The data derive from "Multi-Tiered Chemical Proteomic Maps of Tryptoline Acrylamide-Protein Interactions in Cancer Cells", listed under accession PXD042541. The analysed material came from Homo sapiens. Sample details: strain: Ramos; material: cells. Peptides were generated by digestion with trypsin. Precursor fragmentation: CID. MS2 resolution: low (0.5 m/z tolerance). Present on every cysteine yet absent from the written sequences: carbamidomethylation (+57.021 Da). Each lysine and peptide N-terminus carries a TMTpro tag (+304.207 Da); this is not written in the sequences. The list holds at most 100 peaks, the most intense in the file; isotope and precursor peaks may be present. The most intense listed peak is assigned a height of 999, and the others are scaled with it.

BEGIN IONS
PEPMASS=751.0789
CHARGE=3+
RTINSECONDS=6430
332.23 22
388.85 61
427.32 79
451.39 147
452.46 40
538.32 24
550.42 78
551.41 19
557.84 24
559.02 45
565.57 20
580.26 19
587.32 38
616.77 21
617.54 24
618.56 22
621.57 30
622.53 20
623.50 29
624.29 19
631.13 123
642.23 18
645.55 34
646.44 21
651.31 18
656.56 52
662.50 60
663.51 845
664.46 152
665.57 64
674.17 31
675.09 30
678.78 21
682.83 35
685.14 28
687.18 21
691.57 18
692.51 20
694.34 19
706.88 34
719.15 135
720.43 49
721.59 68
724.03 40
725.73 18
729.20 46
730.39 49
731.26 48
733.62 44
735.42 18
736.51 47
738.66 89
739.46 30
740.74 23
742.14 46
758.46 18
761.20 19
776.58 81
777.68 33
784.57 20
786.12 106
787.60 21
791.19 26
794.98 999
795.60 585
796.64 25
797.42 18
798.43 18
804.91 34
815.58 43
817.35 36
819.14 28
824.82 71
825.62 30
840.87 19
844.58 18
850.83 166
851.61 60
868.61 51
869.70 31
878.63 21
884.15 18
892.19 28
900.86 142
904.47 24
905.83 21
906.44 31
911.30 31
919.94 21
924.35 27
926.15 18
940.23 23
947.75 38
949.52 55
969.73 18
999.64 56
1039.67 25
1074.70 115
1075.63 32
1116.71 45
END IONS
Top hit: ISSFETFGSSQLPDK 99%
Modified residues: only the fixed ones
Theoretical neutral mass: 2250.2029 Da
Precursor mass error: +5.3 ppm
Intensity explained: 44%
Bond coverage: 6 of 14
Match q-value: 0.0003
Protein match: Pro-interleukin-16 (IL16, Q14005)
Location: 843-857
Precursor neutral mass: 2250.215 Da
Fragment annotation: 451.39 [y1]; 452.46 [y1 M+1]; 631.13 [b9^2+]; 663.51 [y3]; 664.46 [y3 M+1]; 738.66 [b11^2+]; 776.58 [y4]; 777.68 [y4 M+1]; 786.12 [b12-18^2+]; 794.98 [b12^2+]; 868.61 [b5]; 869.70 [b5 M+1]; 900.86 [b14^2+]; 1116.71 [b7]